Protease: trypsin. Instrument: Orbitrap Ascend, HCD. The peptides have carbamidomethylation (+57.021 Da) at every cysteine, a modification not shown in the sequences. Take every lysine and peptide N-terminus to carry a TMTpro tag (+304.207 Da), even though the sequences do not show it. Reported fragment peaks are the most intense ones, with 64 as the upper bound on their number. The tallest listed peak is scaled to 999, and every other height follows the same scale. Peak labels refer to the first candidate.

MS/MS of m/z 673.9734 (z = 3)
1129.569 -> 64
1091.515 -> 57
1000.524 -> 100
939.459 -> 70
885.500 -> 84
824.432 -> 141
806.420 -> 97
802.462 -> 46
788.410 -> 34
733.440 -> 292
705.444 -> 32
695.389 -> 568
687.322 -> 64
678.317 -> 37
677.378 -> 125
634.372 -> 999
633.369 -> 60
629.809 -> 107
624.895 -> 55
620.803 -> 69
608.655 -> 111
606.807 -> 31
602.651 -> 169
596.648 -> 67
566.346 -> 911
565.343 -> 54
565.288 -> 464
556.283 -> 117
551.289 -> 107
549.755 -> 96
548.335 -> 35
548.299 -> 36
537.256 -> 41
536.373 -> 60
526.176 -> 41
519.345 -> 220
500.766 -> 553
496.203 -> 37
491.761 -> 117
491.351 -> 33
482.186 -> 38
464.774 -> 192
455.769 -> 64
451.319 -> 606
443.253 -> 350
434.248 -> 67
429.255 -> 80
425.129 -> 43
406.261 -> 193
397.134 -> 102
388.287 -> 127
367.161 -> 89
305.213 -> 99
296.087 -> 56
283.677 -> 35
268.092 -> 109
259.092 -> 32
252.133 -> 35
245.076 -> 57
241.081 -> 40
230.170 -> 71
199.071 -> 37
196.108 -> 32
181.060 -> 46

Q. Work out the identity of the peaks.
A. 451.319 [y1 +K] | 566.346 [y2 +D] | 283.677 [y2++] | 695.389 [y3 +E] | 824.432 [y4 +E] | 939.459 [y5 +D] | 406.261 [b1 +T] | 519.345 [b2 +L] | 634.372 [b3 +D] | 733.440 [b4 +V] | 548.335 [y2-H2O] | 677.378 [y3-H2O] | 806.420 [y4-H2O] | 802.462 [b5-H3PO4] | 491.351 [a2] | 705.444 [a4] | 241.081 [int(EE-H2O)] | 245.076 [int(DE)] | 259.092 [int(EE)] | 305.213 [cleaved tag]

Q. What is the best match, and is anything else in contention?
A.
1. TLDVS[Phospho]T[Phospho]DEEDK (0.99)

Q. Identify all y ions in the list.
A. y1, y2, y3, y4 and y5.

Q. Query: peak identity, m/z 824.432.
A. Peak at m/z 824.432, assigned y4: the last 4 residues (EEDK), charge 1+.